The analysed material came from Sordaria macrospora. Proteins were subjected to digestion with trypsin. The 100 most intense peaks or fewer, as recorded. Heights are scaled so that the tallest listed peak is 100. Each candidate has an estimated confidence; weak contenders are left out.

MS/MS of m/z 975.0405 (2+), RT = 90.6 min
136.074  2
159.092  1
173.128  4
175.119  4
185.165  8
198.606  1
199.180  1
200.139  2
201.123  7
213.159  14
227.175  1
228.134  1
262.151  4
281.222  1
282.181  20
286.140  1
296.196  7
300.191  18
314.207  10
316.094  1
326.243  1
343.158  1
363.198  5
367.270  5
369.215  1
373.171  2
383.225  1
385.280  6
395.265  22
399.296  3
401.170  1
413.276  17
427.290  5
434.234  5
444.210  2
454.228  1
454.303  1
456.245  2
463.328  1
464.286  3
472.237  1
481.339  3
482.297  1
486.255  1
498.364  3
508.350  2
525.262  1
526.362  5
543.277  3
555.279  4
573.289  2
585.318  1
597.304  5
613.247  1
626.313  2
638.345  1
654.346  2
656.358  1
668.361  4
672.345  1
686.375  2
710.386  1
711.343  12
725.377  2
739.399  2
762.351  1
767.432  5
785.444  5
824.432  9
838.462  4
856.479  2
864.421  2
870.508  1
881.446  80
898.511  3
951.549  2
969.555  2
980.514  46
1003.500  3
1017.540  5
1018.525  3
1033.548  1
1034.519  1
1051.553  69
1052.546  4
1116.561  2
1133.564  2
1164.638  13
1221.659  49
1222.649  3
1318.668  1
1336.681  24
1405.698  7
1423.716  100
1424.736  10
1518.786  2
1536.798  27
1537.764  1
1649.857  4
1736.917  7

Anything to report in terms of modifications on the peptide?
No modifications to list.

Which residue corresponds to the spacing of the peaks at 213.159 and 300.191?
They sit 87.032 apart, and that matches serine (S) (residue mass 87.032).

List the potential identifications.
#1 VLSLISDGLAVGLNYATSR (99%)

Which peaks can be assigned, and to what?
* 136.074 = immonium Y
* 173.128 = internal LS-28
* 175.119 = y1
* 185.165 = a2
* 199.180 = internal LI-28
* 200.139 = internal LN-28
* 201.123 = internal LS
* 213.159 = b2
* 227.175 = internal LI
* 228.134 = internal LN
* 262.151 = y2
* 282.181 = b3-18
* 286.140 = internal DGL
* 296.196 = internal LSL-18
* 300.191 = b3
* 314.207 = internal LSL
* 363.198 = y3
* 373.171 = internal ISDG
* 385.280 = a4
* 395.265 = b4-18
* 413.276 = b4
* 427.290 = internal LSLI
* 434.234 = y4
* 498.364 = a5
* 508.350 = b5-18
* 526.362 = b5
* 597.304 = y5
* 711.343 = y6
* 767.432 = b8-18
* 785.444 = b8
* 824.432 = y7
* 864.421 = y8-17
* 881.446 = y8
* 951.549 = b10-18
* 969.555 = b10
* 980.514 = y9
* 1033.548 = y10-18
* 1034.519 = y10-17
* 1051.553 = y10
* 1164.638 = y11
* 1221.659 = y12
* 1318.668 = y13-18
* 1336.681 = y13
* 1405.698 = y14-18
* 1423.716 = y14
* 1518.786 = y15-18
* 1536.798 = y15
* 1736.917 = y17

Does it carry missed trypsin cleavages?
No, none.

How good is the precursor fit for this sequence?
Calculated m/z: 975.0387; error: +1.8 ppm.